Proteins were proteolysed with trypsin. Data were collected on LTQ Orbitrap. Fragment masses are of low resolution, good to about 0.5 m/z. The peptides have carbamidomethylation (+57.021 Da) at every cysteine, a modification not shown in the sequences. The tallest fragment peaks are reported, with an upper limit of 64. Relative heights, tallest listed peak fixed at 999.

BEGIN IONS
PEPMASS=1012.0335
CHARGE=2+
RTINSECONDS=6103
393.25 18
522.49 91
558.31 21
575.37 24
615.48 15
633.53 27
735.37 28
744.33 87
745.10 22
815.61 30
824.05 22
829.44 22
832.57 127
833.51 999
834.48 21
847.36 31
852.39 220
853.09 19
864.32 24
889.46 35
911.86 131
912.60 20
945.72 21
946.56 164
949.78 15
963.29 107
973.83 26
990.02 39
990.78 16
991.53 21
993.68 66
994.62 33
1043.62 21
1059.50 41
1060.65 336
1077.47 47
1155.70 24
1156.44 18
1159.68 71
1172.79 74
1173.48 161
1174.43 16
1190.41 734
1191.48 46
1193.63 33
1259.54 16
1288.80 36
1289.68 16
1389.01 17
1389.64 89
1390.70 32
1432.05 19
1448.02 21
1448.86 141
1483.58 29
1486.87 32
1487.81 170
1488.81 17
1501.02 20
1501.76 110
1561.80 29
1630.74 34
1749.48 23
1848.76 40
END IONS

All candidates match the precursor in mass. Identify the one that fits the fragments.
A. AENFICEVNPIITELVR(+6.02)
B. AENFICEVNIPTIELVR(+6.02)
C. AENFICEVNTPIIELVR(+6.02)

Option B, AENFICEVNIPTIELVR(+6.02). The b and y ions that match come to 17 for A, 19 for B and 17 for C.

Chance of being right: 99%
Peak identities: y3 at 393.25, y7 at 833.51, y8 at 946.56, y9 at 1060.65, y10 at 1159.68, y11 at 1288.80, y12 at 1448.86, y13 at 1561.80, y15²⁺ at 911.86, b5 at 575.37, b6 at 735.37, b7 at 864.32, b8 at 963.29, b9 at 1077.47, b10 at 1190.41, b13 at 1501.76, b14 at 1630.74, y7-H2O at 815.61, y9-NH3 at 1043.62, b5-NH3 at 558.31, b7-NH3 at 847.36, b9-H2O at 1059.50, b10-NH3 at 1173.48, b13-H2O at 1483.58, y4 or y9-NH3²⁺ at 522.49, y7 isotope at 834.48, b10-NH3 isotope at 1174.43, b10 isotope at 1191.48, y11 isotope at 1289.68